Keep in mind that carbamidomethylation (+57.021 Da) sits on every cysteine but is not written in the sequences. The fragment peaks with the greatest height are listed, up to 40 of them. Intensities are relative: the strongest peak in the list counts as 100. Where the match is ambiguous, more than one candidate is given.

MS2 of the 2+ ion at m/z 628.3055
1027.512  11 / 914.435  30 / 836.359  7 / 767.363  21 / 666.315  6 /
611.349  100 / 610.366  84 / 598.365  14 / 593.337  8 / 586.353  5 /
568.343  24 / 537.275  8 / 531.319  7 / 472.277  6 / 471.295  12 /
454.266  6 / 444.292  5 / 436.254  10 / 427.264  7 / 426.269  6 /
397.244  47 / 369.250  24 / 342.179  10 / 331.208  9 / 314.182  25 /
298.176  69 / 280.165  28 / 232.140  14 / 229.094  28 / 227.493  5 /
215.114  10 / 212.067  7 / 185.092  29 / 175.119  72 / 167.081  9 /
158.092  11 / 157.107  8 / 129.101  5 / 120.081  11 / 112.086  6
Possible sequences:
1) NNLFTEAAGYR, secure, 99%
Formula: C55H82N16O18; Precursor mass error: -2.3 ppm; Explained intensity: 31%; Bonds covered: 6 of 10; Residues the ladder does not order: A7-Y10
Peak identities: 175.119 y1, 914.435 y8, 229.094 b2, 314.182 a3, 767.363 y7, 1027.512 y9, 158.092 y1-NH3, 120.081 immonium F, 342.179 b3, 157.107 y1-H2O, 537.275 y5, 212.067 b2-NH3, 112.086 immonium R-NH3, 666.315 y6

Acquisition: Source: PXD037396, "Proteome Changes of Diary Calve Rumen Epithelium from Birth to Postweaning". The sample derives from Bos taurus. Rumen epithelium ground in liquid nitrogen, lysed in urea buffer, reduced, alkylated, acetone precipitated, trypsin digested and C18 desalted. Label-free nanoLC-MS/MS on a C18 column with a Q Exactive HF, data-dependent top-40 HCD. The sample: strain: Holstein; material: rumen epithelium. Proteolytic enzyme: trypsin. Data were collected with HCD fragmentation on Q Exactive HF.